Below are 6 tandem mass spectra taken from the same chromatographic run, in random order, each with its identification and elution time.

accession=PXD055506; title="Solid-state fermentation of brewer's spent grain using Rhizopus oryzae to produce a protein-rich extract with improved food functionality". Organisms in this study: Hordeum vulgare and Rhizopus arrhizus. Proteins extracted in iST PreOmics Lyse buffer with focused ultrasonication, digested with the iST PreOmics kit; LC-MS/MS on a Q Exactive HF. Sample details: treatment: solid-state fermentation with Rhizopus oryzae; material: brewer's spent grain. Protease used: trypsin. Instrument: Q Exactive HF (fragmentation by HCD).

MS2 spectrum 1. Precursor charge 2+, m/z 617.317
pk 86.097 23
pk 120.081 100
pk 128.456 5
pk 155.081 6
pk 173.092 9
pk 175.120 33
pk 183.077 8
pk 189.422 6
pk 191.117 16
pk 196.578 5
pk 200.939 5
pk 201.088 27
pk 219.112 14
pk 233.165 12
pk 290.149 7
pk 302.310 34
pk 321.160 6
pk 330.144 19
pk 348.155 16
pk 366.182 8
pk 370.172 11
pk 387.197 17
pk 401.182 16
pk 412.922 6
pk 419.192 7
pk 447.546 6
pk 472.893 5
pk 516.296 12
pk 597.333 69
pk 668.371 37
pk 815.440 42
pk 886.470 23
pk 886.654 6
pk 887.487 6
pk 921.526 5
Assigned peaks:
- 175.120: y1 +R
- 290.149: y2 +D
- 387.197: y3 +P
- 597.333: y5 +PI
- 668.371: y6 +A
- 815.440: y7 +F
- 886.470: y8 +A
- 201.088: b2 +EA
- 348.155: b3 +F
- 419.192: b4 +A
- 370.172: y3-NH3
- 183.077: b2-H2O
- 330.144: b3-H2O
- 401.182: b4-H2O
- 173.092: a2
- 191.117: internal AF-CO
- 219.112: internal AF
- 366.182: internal FAF
- 86.097: imm L/I
- 120.081: imm F
Peptide call: EAFAFAPIPDR (99%)
Elution time: 40.1 minutes

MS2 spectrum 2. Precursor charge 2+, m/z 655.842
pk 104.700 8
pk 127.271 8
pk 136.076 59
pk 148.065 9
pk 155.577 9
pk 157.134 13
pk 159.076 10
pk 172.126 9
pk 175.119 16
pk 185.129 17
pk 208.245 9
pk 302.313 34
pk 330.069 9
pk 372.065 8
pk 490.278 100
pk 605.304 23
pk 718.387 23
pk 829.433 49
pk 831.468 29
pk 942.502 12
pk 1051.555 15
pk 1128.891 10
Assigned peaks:
- 175.119: y1 +R
- 490.278: y4 +PFA
- 605.304: y5 +D
- 718.387: y6 +L
- 831.468: y7 +L
- 1051.555: y9 +GY
- 159.076: b2 +GT
- 136.076: imm Y
Peptide call: GTTGYLLDPFAR (99%)
Elution time: 44.7 minutes

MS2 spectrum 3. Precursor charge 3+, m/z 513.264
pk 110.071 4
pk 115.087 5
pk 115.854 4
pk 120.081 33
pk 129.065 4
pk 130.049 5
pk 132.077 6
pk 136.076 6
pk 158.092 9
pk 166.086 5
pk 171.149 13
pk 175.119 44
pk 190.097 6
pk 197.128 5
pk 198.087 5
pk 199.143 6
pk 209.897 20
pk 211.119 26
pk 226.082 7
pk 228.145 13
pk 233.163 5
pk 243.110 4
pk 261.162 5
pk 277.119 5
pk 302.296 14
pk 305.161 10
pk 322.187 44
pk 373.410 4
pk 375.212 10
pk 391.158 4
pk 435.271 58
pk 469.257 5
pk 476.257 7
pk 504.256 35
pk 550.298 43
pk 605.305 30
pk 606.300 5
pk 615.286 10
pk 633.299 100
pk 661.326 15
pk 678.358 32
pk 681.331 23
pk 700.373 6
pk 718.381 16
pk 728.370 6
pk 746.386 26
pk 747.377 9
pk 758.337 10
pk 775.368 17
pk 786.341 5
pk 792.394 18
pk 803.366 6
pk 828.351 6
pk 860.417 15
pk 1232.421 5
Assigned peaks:
- 175.119: y1 +R
- 322.187: y2 +F
- 435.271: y3 +L
- 550.298: y4 +D
- 678.358: y5 +Q
- 792.394: y6 +N
- 228.145: b2 +AR
- 375.212: b3 +F
- 504.256: b4 +E
- 633.299: b5 +E
- 746.386: b6 +L
- 860.417: b7 +N
- 158.092: y1-NH3
- 305.161: y2-NH3
- 661.326: y5-NH3
- 775.368: y6-NH3
- 211.119: b2-NH3
- 615.286: b5-H2O
- 728.370: b6-H2O
- 605.305: a5
- 233.163: internal LF-CO
- 243.110: internal NQ
- 261.162: internal LF
- 277.119: internal FE
- 120.081: imm F
Peptide call: ARFEELNQDLFR (99%)
Elution time: 33.6 minutes

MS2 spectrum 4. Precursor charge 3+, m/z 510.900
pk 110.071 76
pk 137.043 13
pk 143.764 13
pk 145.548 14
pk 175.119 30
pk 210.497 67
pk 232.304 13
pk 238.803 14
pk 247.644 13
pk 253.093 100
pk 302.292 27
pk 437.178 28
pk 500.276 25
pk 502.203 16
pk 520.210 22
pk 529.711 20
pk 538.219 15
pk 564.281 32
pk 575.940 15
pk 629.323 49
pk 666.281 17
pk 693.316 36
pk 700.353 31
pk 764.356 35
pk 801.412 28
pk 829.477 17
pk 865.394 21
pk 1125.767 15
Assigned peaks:
- 175.119: y1 +R
- 564.281: y4 +EM[Oxidation]I
- 693.316: y5 +E
- 764.356: y6 +A
- 865.394: y7 +T
- 253.093: b2 +HD
- 437.178: b4 +PS
- 538.219: b5 +T
- 666.281: b6 +Q
- 629.323: y5-CH4SO
- 801.412: y7-CH4SO
- 520.210: b5-H2O
- 110.071: imm H
Peptide call: HDPSTQTAEEM[Oxidation]IR (99%)
Elution time: 15.2 minutes

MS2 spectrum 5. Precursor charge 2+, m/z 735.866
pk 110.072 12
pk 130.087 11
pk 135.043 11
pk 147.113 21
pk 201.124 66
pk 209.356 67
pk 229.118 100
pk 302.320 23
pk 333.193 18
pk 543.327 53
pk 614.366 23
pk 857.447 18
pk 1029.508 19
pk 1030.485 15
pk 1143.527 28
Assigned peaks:
- 147.113: y1 +K
- 333.193: y2 +W
- 543.327: y4 +PL
- 614.366: y5 +A
- 857.447: y7 +NE
- 1029.508: y9 +GD
- 1143.527: y10 +N
- 229.118: b2 +VE
- 130.087: y1-NH3
- 201.124: a2
Peptide call: VEVNGDNEAPLWK (99%)
Elution time: 30.5 minutes

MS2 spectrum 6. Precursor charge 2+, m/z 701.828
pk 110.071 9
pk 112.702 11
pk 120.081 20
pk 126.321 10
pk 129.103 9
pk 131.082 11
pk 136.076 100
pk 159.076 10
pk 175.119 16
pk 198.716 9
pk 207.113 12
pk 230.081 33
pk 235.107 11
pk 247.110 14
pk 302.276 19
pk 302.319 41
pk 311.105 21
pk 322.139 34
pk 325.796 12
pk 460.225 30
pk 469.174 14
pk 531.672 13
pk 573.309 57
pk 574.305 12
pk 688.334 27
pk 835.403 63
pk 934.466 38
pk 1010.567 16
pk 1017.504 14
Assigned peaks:
- 175.119: y1 +R
- 460.225: y4 +GNN
- 573.309: y5 +I
- 688.334: y6 +D
- 835.403: y7 +F
- 934.466: y8 +V
- 159.076: b2 +SA
- 322.139: b3 +Y
- 469.174: b4 +M[Oxidation]
- 1017.504: y9-CH4SO
- 131.082: a2
- 207.113: internal AY-CO
- 235.107: internal AY
- 247.110: internal M[Oxidation]V
- 311.105: internal YM[Oxidation]
- 120.081: imm F
- 136.076: imm Y
Peptide call: SAYM[Oxidation]VFDIGNNR (99%)
Elution time: 34.3 minutes